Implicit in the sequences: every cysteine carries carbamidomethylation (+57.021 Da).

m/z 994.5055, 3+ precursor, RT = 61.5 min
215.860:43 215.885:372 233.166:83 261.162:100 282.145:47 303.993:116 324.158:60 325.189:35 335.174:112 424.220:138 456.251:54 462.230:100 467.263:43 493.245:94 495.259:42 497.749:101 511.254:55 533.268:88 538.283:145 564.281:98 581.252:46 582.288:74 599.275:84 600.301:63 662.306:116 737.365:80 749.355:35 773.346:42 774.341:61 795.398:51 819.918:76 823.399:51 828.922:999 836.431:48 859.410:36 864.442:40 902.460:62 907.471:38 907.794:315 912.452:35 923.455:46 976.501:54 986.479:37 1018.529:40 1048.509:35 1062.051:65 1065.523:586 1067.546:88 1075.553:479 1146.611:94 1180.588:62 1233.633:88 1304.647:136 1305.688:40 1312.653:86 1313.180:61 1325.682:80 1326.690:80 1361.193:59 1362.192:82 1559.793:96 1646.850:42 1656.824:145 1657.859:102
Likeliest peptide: IFPPESSTPVGAAAPPSAASAPAAVHSGPPDK - 0.90
Modifications: none
Theoretical neutral mass: 2980.4931 Da
Matched intensity: 58%
Backbone bonds with an ion: 15 of 31
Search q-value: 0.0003
Organism: Bos taurus
Measured neutral mass: 2980.495 Da
Ion assignments:
- a2, 233.166
- b2, 261.162
- int PPS, 282.145
- int PPE, 324.158
- int PVGA, 325.189
- int PPSAA, 424.220
- y4, 456.251
- int PVGAAA, 467.263
- y5-H2O, 495.259
- int PPSAAS, 511.254
- y11++, 538.283
- y6-H2O, 582.288
- int PPESST, 599.275
- y6, 600.301
- y7, 737.365
- y18-H2O++, 819.918
- y18++, 828.922
- y8, 836.431
- b8, 859.410
- y19++, 864.442
- y9, 907.471
- y30+++, 907.794
- y24++, 1062.051
- y11, 1075.553
- y12, 1146.611
- y13, 1233.633
- y14, 1304.647
- y29++, 1312.653
- b14, 1325.682
- b14 isotope, 1326.690
- y30++, 1361.193
- y17, 1559.793
- y18, 1656.824

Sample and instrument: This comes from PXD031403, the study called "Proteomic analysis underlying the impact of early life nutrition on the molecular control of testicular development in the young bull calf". Organism: Bos taurus. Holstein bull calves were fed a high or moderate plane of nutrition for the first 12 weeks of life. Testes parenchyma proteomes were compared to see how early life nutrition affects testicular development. Conditions of this sample: material: testes parenchyma. Proteolytic enzyme: trypsin. MS/MS on Q Exactive, fragmentation by HCD.